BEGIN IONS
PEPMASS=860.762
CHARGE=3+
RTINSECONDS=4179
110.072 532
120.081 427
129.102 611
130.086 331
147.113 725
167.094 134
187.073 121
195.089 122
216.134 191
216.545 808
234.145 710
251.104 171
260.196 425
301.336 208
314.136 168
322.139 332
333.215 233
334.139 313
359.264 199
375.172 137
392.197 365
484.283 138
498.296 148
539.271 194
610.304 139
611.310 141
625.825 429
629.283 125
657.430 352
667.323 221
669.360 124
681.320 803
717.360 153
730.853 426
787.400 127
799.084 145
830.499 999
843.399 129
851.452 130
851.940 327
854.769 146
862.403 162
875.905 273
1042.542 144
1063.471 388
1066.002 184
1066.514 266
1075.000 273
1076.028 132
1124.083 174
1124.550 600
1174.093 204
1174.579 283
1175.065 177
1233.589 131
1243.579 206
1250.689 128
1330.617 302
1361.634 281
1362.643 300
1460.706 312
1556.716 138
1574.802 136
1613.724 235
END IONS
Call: DAFYVTRTTGMSPEGHPTSLVVSK
Assignment confidence: 99%
Also possible: none found
Modifications: none
Theoretical neutral mass: 2579.2690 Da
Intensity explained: 51%
Cleavages seen: 12 of 23
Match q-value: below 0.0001
Species: Mus musculus
Precursor neutral mass: 2579.264 Da
Order taken from the database: D1-A2, V5-M11, P13-E14, P17-L20
Peak labels: H immonium (110.072); F immonium (120.081); y1-H2O+ (129.102); y1-NH3+ (130.086); y1+ (147.113); internal GH-CO (167.094); b2+ (187.073); internal GH (195.089); y2-H2O+ (216.134); y2+ (234.145); internal SPE (314.136); y3+ (333.215); b3+ (334.139); y9++ (484.283); internal PTSLV (498.296); y13++ (669.360); y8+ (830.499); prec-H2O+++ (854.769); b16++ (875.905); y20++ (1042.542); b20-H2O++ (1066.002); b20-NH3++ (1066.514); b20++ (1075.000); y21++ (1124.083); b21++ (1124.550); b22++ (1174.093); b11+ (1243.579); y12+ (1250.689); b12+ (1330.617); b14+ (1556.716); b15+ (1613.724)

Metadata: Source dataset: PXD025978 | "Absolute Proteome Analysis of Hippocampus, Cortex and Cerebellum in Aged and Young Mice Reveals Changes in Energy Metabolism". The sample is from Mus musculus. Sample conditions: strain: C57BL/10J; extract: SDS lysate, MED FASP LysC and trypsin digest. Digestion of the proteins employed trypsin. The instrument was Q Exactive HF, and the fragmentation method was HCD.